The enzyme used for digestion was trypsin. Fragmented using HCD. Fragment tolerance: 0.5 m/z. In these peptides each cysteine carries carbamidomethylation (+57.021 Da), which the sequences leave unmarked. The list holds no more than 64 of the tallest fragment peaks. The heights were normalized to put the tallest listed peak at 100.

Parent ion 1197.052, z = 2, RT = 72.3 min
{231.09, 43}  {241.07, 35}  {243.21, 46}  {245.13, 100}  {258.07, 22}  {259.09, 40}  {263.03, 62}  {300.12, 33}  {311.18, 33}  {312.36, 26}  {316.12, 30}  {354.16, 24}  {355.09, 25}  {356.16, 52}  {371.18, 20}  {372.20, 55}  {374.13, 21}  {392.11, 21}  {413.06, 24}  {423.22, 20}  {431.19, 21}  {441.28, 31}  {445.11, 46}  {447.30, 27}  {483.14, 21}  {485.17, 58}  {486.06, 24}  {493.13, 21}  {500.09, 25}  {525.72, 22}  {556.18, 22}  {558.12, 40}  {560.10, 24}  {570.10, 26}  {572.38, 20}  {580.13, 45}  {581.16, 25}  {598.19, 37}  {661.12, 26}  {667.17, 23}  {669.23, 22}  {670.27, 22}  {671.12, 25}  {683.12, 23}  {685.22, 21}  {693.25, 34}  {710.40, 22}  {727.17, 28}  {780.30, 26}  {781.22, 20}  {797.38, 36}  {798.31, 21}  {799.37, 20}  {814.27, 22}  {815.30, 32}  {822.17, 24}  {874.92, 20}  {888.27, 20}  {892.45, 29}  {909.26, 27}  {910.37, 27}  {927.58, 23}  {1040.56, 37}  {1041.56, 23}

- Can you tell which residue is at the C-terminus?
  The residue is aspartate (D).

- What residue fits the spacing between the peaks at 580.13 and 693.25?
  gap=113.12; residue=leucine or isoleucine (L/I); residue mass=113.08

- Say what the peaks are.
  263.03 (y2 +ED) | 392.11 (y3 +E) | 493.13 (y4 +T) | 580.13 (y5 +S) | 693.25 (y6 +L) | 822.17 (y7 +E) | 356.16 (b3 +LNQ) | 485.17 (b4 +E) | 598.19 (b5 +L) | 727.17 (b6 +E) | 814.27 (b7 +S) | 1040.56 (b9 +LL) | 797.38 (b7-NH3) | 486.06 (b4 M+1) | 798.31 (b7-NH3 M+1) | 1041.56 (b9 M+1)

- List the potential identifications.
  1. LNQELESLLSEWEELSTEED 99%

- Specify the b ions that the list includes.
  b3, b4, b5, b6, b7 and b9.